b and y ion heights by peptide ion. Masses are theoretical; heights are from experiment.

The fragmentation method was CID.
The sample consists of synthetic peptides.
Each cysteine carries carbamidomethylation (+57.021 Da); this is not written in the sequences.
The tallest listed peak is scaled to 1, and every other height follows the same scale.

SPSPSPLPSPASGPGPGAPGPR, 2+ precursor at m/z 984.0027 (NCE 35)
426.246|0.11 (y4)
651.357|0.09 (y7)
666.346|0.11 (b7)
756.402|0.04 (y17^2+)
805.432|1.00 (y9)
850.430|0.04 (b9)
862.453|0.06 (y10)
940.487|0.04 (y21^2+)
949.485|0.04 (y11)
1105.552|0.02 (b12)
1117.575|0.13 (y13)
1162.574|0.02 (b13)
1301.660|0.49 (y15)
1511.797|0.06 (y17)
1541.759|0.06 (b18)
1695.881|0.02 (y19)

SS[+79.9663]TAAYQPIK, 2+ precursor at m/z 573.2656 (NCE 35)
255.038|0.08 (b2)
260.197|0.09 (y2)
324.689|0.03 (y5^2+)
356.085|0.03 (b3)
357.250|0.89 (y3)
360.208|0.03 (y6^2+)
427.122|0.26 (b4)
446.250|0.07 (y8^2+)
485.308|0.74 (y4)
498.160|0.18 (b5)
529.750|1.00 (y9^2+)
648.372|0.82 (y5)
661.223|0.08 (b6)
719.409|0.64 (y6)
789.281|0.23 (b7)
790.446|0.31 (y7)
886.334|0.03 (b8)
891.493|0.15 (y8)
999.418|0.25 (b9)

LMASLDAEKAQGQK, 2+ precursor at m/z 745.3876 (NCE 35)
245.132|0.06 (b2)
275.171|0.02 (y2)
316.169|0.06 (b3)
332.193|0.12 (y3)
403.201|0.05 (b4)
430.235|0.05 (y8^2+)
460.251|0.07 (y4)
480.247|0.03 (b9^2+)
487.749|0.10 (y9^2+)
516.285|0.06 (b5)
531.289|0.31 (y5)
544.291|0.10 (y10^2+)
579.795|0.03 (b11^2+)
587.807|0.47 (y11^2+)
608.306|0.07 (b12^2+)
623.325|1.00 (y12^2+)
631.312|0.12 (b6)
659.383|0.33 (y6)
672.335|0.09 (b13^2+)
688.846|0.27 (y13^2+)
702.349|0.12 (b7)
788.426|0.23 (y7)
831.392|0.07 (b8)
859.463|0.50 (y8)
959.487|0.12 (b9)
974.490|0.69 (y9)
1030.524|0.13 (b10)
1087.574|0.21 (y10)
1158.582|0.16 (b11)
1174.606|0.18 (y11)
1215.604|0.03 (b12)
1245.643|0.22 (y12)
1343.662|0.09 (b13)

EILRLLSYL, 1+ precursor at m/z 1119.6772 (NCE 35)
356.218|0.02 (b3)
382.197|0.01 (y3)
495.281|0.12 (y4)
512.319|0.20 (b4)
608.365|0.22 (y5)
625.403|0.09 (b5)
738.487|0.10 (b6)
764.466|0.12 (y6)
825.519|0.17 (b7)
877.551|0.12 (y7)
988.583|0.86 (b8)
990.635|1.00 (y8)

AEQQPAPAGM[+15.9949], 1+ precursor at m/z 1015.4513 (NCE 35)
391.165|0.62 (y4)
457.204|0.02 (b4)
462.202|0.02 (y5)
554.257|0.02 (b5)
559.254|1.00 (y6)
625.294|0.27 (b6)
687.313|0.11 (y7)
722.347|0.02 (b7)
793.384|0.26 (b8)
815.372|0.13 (y8)
850.405|0.20 (b9)

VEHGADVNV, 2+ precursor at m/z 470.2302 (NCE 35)
229.118|0.02 (b2)
232.129|0.09 (y2)
331.198|0.03 (y3)
354.669|0.02 (b7^2+)
356.175|0.01 (y7^2+)
366.177|0.02 (b3)
411.691|1.00 (b8^2+)
420.696|0.19 (y8^2+)
446.225|0.03 (y4)
494.236|0.02 (b5)
574.283|0.03 (y6)
609.263|0.05 (b6)
708.331|0.22 (b7)
711.342|0.01 (y7)
822.374|0.18 (b8)

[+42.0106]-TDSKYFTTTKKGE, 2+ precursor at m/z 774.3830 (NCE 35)
333.177|0.22 (y3)
346.124|0.04 (b3)
382.711|0.02 (y7^2+)
456.245|0.06 (y8^2+)
461.272|0.10 (y4)
474.219|0.05 (b4)
537.777|0.03 (y9^2+)
562.320|0.10 (y5)
601.824|0.06 (y10^2+)
637.283|0.11 (b5)
645.340|1.00 (y11^2+)
663.367|0.28 (y6)
672.346|0.68 (b11^2+)
700.856|0.26 (b12^2+)
702.854|0.11 (y12^2+)
764.415|0.24 (y7)
784.351|0.05 (b6)
885.399|0.02 (b7)
911.483|0.35 (y8)
986.447|0.02 (b8)
1074.547|0.47 (y9)
1087.494|0.02 (b9)
1202.642|0.03 (y10)
1215.589|0.23 (b10)
1343.684|0.01 (b11)

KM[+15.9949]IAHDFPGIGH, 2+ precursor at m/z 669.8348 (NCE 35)
213.098|0.28 (y2)
276.138|0.04 (b2)
326.182|0.07 (y3)
371.680|0.03 (y7^2+)
383.204|0.13 (y4)
389.222|0.05 (b3)
440.209|0.02 (y8^2+)
460.259|0.12 (b4)
475.728|0.04 (y9^2+)
478.737|0.02 (b8^2+)
480.257|1.00 (y5)
507.247|0.03 (b9^2+)
532.270|0.04 (y10^2+)
563.789|0.09 (b10^2+)
592.300|0.20 (b11^2+)
597.318|0.22 (b5)
605.787|0.58 (y11^2+)
627.325|0.99 (y6)
712.345|0.72 (b6)
742.352|0.24 (y7)
859.413|0.61 (b7)
879.411|0.30 (y8)
950.448|0.30 (y9)
956.466|0.04 (b8)
1013.487|0.06 (b9)
1063.532|0.31 (y10)
1126.571|0.46 (b10)
1183.593|0.46 (b11)
1210.567|0.04 (y11)